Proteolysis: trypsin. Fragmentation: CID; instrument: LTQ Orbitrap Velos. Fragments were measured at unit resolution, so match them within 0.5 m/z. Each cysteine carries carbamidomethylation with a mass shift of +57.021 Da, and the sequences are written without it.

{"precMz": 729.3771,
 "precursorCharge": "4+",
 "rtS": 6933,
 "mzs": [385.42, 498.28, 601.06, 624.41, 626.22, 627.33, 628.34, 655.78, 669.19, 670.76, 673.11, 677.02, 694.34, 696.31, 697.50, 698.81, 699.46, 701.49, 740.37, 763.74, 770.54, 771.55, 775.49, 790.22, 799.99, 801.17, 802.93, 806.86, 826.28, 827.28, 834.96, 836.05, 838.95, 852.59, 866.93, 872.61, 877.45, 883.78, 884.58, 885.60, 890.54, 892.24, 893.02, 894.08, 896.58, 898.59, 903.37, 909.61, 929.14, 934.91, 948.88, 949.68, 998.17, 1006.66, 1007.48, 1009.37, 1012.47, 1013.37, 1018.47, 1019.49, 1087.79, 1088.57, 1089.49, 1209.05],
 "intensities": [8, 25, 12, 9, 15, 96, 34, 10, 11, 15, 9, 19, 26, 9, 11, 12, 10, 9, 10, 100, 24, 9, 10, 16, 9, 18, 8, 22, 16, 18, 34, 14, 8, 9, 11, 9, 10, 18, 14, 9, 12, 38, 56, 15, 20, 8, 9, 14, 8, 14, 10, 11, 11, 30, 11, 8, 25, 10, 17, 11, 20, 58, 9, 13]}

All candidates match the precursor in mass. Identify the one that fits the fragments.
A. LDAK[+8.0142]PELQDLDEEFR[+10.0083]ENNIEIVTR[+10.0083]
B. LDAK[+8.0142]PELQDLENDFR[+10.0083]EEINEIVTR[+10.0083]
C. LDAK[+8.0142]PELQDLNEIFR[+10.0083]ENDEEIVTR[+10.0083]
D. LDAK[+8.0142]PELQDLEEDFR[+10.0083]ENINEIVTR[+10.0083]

It is A, LDAK[+8.0142]PELQDLDEEFR[+10.0083]ENNIEIVTR[+10.0083].

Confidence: firm, 99%
Peak identities: 385.42 (y3+), 498.28 (y4+), 627.33 (y5+), 628.34 (y5+ iso1), 740.37 (y6+), 763.74 (b19+++), 770.54 (y12++), 775.49 (b7+), 827.28 (y20+++), 834.96 (y13++), 892.24 (y14++), 903.37 (b8+), 909.61 (b15++), 948.88 (y15++), 1006.66 (y16++), 1018.47 (b9+), 1019.49 (b9+ iso1), 1209.05 (b20++)